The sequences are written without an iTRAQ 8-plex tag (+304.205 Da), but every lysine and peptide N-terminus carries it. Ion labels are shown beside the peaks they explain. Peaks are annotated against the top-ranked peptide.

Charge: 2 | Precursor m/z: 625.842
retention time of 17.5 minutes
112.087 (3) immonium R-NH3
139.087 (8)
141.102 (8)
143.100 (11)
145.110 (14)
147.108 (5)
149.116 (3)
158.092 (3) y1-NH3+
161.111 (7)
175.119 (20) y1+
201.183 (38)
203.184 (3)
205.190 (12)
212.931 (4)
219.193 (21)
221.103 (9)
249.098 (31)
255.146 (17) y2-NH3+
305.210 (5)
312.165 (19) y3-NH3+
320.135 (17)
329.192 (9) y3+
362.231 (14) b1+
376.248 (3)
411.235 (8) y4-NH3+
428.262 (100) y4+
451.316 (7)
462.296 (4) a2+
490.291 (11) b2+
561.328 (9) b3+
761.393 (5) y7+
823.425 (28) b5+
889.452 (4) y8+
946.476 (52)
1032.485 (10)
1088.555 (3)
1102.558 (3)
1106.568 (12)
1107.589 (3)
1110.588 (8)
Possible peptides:
- GQAFDVGPR	0.99
Calculated mass: 1249.6722 Da
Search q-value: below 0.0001
Stretches of unproven order: F4-D5, G7-P8

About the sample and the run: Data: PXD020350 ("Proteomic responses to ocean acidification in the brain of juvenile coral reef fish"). Taxon: Acanthochromis polyacanthus. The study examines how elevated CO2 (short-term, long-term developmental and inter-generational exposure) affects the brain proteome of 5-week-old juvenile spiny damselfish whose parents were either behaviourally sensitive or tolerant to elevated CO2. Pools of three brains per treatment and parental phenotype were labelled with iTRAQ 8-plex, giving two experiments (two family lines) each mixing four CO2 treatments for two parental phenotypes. Experimental condition: material: whole brain; time: juvenile, 5 weeks old; extract: protein, tryptic peptides, SCX fractionated; mixed channels: control and elevated CO2 (short-term, long-term, inter-generational) for sensitive and tolerant parental phenotypes. The proteins had been digested by trypsin. Analysis was carried out on Q Exactive HF.